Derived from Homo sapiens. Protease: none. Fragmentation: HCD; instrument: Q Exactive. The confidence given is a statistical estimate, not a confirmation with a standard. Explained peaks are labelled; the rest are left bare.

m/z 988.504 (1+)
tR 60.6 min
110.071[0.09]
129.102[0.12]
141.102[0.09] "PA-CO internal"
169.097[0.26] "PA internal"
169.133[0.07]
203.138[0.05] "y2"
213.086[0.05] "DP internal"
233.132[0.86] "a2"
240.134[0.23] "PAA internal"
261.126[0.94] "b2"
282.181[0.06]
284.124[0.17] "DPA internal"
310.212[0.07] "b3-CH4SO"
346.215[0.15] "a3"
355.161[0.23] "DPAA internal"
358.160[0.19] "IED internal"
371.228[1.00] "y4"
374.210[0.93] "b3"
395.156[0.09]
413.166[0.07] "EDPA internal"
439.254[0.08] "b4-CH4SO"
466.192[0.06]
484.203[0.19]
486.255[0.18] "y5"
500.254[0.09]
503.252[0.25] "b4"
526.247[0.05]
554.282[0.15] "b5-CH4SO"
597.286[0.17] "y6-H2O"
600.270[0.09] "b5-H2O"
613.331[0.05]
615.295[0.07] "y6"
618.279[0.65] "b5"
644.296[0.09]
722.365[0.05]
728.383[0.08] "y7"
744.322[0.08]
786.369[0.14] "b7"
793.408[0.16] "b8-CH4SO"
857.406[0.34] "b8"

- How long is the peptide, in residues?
  A total of 9 residues.

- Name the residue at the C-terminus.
  It is leucine or isoleucine (L/I).

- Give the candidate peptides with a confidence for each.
  M[Oxidation]IIEDPAAL
Posterior probability: 99%

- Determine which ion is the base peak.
  m/z 371.228: y4, the last 4 residues (PAAL), charge 1+.